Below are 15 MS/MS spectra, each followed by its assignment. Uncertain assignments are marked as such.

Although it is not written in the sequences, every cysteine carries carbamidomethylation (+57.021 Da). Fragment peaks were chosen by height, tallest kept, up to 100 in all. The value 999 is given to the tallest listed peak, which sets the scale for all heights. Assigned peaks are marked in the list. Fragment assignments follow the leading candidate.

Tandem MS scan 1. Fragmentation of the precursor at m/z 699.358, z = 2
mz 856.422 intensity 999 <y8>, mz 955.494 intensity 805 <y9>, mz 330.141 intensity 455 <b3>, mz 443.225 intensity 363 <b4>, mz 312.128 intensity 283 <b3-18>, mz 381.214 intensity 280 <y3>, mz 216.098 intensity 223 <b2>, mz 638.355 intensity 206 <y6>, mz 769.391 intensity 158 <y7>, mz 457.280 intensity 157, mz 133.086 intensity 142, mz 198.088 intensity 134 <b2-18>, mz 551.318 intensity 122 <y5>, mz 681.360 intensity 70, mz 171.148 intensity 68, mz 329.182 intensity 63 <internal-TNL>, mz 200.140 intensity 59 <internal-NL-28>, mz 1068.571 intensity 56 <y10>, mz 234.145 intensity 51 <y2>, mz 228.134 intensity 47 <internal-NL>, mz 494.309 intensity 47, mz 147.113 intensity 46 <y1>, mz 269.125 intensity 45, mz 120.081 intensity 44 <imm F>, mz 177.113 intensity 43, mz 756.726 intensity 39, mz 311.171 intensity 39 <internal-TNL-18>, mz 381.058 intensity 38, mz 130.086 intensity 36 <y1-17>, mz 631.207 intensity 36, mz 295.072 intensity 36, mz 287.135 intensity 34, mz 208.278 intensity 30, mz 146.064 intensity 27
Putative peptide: (+43.01)-ATNLVSMSGIFSK (90%)

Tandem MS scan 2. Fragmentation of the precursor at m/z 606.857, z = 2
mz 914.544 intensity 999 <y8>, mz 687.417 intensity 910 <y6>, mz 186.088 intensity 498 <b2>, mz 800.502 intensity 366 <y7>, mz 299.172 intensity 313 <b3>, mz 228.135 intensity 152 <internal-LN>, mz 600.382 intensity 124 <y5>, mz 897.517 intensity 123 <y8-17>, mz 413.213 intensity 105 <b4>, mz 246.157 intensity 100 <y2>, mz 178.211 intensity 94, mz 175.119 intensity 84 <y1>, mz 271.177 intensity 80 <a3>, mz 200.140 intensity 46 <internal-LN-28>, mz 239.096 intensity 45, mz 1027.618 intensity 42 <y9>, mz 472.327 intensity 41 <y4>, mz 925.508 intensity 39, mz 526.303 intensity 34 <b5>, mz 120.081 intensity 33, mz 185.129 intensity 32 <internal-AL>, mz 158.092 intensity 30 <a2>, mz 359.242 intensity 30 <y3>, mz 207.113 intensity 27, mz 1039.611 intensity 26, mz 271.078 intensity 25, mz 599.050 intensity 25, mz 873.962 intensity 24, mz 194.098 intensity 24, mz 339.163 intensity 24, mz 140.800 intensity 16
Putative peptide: (+43.01)-AALNISQIIAR (85%); alternatively none of these (15%)

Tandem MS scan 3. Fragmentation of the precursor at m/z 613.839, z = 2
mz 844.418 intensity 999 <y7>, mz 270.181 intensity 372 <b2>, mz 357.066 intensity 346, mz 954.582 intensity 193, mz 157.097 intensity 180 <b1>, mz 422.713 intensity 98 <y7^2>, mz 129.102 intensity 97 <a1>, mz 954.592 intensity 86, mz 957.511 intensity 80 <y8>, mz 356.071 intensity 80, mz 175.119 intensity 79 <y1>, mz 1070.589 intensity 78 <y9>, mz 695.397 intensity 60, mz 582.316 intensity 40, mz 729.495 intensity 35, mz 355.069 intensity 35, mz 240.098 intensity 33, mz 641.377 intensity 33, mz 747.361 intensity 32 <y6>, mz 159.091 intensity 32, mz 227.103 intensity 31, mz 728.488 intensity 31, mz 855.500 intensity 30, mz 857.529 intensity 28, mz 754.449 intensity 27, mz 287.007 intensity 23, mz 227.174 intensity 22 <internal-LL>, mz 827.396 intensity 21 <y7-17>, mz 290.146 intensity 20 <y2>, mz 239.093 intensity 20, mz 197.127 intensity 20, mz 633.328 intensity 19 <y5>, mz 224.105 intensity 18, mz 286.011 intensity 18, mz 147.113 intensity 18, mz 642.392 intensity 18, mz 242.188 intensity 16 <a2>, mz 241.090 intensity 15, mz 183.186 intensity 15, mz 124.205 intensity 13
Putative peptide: (+43.01)-ILLPNTIEDR (85%); alternatively none of these (15%)

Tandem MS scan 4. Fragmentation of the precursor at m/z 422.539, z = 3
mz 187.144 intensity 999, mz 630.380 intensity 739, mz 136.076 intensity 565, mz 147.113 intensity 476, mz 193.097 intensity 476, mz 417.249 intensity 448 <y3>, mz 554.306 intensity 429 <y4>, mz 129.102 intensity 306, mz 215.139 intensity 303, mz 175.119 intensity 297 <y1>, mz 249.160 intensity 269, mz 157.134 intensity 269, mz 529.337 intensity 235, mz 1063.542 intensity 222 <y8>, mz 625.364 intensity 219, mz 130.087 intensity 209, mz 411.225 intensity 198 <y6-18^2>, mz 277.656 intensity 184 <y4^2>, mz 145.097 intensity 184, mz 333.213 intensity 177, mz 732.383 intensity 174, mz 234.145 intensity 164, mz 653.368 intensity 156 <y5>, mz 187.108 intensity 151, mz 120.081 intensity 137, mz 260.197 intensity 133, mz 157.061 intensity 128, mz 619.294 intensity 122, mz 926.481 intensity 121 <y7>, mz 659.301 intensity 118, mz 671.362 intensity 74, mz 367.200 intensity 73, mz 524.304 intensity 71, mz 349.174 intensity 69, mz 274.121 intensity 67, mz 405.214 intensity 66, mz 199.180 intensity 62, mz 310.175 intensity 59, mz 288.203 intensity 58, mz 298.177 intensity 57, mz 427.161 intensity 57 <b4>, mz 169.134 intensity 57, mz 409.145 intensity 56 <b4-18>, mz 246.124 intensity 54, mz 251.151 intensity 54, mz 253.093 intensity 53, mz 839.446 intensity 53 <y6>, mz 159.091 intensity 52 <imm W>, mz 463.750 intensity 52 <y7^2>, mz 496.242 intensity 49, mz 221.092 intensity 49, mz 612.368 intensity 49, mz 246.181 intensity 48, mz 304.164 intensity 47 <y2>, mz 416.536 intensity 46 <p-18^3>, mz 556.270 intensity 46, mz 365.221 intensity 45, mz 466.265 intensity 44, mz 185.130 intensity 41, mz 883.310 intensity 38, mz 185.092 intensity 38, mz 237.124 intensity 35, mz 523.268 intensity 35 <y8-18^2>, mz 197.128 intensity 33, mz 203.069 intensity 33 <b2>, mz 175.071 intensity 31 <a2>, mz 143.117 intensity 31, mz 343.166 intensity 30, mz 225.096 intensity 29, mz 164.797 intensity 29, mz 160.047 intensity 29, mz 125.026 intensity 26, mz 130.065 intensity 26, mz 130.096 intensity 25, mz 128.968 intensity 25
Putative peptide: SDHSWVHLER (99%)

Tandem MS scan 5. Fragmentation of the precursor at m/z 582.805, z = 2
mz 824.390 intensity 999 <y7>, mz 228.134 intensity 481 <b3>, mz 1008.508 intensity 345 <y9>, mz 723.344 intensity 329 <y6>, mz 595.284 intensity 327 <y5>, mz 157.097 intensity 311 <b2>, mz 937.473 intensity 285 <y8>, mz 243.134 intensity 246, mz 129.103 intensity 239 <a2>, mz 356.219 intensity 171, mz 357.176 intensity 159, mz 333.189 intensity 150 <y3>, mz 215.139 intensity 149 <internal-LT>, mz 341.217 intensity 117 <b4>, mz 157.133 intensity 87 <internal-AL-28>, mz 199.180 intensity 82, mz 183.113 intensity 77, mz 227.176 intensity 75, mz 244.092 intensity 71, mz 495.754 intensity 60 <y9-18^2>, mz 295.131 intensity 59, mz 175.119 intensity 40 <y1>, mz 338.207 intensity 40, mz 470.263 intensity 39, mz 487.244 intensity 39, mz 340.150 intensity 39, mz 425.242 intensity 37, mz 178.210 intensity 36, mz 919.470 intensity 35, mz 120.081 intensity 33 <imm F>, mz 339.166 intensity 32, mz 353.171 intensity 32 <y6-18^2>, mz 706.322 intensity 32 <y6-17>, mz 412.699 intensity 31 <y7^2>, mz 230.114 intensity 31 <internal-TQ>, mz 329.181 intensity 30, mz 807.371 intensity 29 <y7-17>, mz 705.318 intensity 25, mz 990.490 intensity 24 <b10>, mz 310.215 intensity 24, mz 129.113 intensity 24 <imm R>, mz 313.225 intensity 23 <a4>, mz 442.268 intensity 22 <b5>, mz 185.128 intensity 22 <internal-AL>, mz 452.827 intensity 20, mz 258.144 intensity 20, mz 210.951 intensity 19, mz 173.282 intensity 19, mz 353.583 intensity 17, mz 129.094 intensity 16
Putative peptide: GVALTQFDSAR (99%)

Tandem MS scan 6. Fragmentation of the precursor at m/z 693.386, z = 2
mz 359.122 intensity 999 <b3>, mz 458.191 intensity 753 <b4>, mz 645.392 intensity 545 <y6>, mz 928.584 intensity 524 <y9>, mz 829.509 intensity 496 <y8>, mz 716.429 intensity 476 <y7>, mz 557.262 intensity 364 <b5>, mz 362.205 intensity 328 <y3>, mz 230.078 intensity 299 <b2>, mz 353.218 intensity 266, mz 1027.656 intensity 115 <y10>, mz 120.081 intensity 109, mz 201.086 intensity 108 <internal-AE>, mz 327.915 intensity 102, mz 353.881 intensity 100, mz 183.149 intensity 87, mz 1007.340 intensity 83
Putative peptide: (+43.01)-DAEVVLAGIISQK (90%)

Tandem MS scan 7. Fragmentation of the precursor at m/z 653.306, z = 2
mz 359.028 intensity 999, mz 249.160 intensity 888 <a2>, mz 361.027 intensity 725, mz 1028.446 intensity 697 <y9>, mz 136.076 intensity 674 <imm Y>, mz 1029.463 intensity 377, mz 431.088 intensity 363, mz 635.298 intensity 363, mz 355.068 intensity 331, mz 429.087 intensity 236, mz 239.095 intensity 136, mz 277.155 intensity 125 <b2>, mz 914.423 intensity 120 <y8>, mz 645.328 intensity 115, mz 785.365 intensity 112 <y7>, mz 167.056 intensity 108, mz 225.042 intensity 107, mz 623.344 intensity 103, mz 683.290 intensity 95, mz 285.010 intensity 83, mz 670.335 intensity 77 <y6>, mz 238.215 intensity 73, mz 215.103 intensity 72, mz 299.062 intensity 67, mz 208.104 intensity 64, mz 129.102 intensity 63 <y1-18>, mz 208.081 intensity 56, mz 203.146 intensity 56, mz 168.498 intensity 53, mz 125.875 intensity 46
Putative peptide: YINEDGTTTYK at M+1 (90%)

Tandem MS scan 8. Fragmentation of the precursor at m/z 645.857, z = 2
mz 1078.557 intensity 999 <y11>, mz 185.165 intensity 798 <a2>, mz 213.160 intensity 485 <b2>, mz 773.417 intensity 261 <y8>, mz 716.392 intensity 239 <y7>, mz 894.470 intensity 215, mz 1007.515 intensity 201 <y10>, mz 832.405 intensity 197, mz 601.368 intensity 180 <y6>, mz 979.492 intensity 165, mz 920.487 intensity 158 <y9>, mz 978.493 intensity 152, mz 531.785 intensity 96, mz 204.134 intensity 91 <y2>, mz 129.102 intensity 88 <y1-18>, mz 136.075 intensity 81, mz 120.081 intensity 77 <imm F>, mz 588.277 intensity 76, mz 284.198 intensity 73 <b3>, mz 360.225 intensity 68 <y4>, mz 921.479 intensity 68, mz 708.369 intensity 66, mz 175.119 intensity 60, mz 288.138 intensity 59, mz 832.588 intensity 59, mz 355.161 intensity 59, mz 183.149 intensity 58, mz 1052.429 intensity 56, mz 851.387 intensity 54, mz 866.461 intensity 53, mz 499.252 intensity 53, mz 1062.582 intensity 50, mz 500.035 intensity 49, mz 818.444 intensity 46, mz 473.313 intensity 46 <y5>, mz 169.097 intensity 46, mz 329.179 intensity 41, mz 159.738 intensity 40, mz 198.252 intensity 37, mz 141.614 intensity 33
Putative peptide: VIASFGN(+0.98)QIGVGK (98%)

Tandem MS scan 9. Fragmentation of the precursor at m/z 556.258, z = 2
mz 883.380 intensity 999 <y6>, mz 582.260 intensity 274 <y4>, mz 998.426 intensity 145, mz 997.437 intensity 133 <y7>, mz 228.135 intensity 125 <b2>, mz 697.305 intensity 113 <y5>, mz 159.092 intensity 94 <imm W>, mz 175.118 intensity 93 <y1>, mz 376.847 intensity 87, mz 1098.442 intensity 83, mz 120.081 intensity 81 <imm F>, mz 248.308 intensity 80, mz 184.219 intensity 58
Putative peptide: INWDEMFR at M+1 (99%)

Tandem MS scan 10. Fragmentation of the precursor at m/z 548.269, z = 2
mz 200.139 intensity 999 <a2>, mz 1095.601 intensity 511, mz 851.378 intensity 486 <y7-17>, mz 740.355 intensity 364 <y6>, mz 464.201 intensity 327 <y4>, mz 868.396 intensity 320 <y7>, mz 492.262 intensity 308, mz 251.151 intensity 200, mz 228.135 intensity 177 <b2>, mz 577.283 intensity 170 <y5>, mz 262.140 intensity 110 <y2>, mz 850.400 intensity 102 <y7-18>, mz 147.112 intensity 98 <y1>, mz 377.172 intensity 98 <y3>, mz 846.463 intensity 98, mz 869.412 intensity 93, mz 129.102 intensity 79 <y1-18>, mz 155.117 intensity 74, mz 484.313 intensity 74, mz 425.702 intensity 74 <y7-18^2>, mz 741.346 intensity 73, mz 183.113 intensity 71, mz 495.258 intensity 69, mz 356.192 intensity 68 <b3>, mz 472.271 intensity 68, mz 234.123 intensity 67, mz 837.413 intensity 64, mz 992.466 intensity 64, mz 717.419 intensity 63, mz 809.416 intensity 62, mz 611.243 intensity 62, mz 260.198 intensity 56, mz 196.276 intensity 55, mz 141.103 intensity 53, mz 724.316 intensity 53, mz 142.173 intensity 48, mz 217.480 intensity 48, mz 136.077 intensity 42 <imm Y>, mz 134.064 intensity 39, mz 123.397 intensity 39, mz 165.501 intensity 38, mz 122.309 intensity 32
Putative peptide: NIQYISN(+0.98)DK (98%)

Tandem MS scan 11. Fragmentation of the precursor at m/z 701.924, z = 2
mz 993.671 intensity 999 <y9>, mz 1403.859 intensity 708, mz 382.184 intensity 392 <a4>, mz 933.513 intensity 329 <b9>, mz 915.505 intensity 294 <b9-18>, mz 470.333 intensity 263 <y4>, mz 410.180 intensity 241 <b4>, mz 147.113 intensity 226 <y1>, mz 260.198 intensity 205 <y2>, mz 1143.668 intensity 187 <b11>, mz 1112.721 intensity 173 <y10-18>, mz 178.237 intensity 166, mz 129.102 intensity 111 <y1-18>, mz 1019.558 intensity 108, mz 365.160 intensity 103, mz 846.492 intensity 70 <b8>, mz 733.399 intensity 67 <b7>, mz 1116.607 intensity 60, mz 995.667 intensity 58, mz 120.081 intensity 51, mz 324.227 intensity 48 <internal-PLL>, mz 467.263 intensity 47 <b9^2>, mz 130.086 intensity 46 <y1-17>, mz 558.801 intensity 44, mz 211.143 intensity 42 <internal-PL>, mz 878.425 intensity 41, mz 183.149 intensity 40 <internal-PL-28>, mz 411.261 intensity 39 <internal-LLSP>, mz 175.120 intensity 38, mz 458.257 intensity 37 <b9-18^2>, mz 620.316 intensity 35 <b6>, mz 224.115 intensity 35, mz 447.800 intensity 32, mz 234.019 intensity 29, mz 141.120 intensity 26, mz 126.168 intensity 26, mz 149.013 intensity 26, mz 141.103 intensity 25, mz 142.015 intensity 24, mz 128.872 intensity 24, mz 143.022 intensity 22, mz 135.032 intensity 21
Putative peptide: TGNHPLLLSPLLK (99%)

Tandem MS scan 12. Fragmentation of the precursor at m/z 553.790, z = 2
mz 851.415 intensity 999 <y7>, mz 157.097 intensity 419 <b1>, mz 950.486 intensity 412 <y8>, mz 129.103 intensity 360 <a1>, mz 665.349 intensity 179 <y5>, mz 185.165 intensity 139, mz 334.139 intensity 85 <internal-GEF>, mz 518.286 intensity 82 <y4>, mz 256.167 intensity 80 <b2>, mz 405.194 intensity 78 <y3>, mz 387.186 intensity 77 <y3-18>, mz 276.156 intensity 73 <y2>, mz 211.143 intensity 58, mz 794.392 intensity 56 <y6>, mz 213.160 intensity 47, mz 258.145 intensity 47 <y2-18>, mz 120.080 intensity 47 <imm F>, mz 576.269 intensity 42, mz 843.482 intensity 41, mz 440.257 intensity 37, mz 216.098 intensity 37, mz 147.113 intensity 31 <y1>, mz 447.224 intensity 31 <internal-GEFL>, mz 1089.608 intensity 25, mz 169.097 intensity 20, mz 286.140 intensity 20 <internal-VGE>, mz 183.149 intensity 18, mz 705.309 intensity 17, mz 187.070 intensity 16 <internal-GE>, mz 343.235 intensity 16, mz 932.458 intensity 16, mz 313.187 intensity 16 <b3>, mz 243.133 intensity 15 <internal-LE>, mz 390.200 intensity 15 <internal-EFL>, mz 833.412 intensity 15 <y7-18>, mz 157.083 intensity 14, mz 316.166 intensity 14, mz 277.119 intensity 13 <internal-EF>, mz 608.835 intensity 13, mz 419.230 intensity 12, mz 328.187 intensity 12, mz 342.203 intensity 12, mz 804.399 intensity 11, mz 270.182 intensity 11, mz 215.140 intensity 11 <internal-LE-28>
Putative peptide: (+43.01)-LVGEFLEEK (85%); alternatively none of these (15%)

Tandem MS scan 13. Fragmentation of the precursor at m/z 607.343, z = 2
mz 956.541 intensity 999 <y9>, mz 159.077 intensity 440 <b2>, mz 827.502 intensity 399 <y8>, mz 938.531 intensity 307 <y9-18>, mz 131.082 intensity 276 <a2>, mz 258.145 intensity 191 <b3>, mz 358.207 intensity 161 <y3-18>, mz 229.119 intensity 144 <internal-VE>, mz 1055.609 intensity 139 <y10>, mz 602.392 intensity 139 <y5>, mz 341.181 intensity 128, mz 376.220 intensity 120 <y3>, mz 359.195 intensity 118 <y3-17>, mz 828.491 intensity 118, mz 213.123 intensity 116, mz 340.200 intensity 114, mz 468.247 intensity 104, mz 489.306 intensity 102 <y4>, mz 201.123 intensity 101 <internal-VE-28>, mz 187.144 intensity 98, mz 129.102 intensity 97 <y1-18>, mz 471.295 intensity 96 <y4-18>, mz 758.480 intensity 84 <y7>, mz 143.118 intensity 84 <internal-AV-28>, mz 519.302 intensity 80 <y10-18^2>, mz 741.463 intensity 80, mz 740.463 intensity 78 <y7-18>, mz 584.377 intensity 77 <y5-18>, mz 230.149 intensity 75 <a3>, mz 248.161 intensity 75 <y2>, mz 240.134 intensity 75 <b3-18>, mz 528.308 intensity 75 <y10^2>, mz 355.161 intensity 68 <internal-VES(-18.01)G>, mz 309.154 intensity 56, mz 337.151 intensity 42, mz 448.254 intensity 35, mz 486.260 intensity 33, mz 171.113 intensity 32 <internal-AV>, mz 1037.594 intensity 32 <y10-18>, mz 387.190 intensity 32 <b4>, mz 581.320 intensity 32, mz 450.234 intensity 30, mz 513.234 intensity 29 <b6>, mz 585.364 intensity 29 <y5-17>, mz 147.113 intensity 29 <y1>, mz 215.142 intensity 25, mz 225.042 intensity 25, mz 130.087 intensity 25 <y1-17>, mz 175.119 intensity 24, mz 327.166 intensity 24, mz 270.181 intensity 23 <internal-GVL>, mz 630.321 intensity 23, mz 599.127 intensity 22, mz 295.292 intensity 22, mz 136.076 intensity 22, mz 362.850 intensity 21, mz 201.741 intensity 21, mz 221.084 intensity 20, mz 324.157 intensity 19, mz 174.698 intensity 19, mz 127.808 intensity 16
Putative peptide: SAVES(-18.01)GVLIQTK (75%); alternatively SAVESGVLIQT(-18.01)K (10%); alternatively none of these (15%)

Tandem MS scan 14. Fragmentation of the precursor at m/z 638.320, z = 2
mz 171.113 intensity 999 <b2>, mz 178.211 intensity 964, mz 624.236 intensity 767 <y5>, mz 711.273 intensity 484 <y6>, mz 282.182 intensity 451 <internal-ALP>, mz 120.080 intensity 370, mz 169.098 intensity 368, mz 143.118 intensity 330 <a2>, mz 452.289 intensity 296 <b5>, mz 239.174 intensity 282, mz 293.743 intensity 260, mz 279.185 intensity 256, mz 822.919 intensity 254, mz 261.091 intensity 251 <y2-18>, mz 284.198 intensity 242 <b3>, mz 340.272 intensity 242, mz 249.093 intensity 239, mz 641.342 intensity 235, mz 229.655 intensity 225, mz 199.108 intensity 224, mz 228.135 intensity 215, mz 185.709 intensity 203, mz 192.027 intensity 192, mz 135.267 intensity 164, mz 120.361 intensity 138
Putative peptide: VALPALSPTM(+15.99)EM (85%); alternatively none of these (15%)

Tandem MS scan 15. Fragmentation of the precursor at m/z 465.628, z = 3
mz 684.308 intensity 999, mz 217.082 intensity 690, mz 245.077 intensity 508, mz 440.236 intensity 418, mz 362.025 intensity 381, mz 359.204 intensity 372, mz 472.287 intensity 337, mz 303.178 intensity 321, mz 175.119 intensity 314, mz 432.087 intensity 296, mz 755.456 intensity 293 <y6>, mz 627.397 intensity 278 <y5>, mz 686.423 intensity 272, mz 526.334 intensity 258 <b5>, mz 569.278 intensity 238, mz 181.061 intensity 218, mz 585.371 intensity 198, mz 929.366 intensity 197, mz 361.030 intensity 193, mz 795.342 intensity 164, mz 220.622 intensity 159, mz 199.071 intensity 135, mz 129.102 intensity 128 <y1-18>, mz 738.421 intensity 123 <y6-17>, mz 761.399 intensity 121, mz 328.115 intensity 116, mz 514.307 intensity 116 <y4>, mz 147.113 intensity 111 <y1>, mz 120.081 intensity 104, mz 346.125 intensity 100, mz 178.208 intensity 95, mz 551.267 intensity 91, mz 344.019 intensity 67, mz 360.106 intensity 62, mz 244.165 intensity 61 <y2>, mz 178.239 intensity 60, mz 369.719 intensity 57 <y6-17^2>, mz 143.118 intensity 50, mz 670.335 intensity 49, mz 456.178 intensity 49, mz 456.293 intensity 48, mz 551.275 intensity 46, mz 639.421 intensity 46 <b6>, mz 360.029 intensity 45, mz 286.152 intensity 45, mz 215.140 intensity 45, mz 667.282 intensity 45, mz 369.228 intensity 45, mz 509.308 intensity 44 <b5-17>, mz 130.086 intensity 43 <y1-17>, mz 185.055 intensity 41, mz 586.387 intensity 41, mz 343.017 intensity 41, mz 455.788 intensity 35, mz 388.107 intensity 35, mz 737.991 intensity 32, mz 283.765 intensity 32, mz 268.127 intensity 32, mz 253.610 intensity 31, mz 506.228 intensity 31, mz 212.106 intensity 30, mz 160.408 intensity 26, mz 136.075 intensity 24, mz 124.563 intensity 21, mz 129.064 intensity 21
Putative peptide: KNVALIQLNRPK at M+1 (85%); alternatively none of these (15%)

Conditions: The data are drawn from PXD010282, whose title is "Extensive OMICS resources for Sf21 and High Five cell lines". The study covers Spodoptera frugiperda and Trichoplusia ni. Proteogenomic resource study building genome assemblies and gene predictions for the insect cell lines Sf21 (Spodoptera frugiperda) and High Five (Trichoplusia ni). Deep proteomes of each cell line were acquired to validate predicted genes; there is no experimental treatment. enzyme=trypsin. Multiply charged fragments may be listed at their singly charged m/z, since the data were charge-deconvoluted.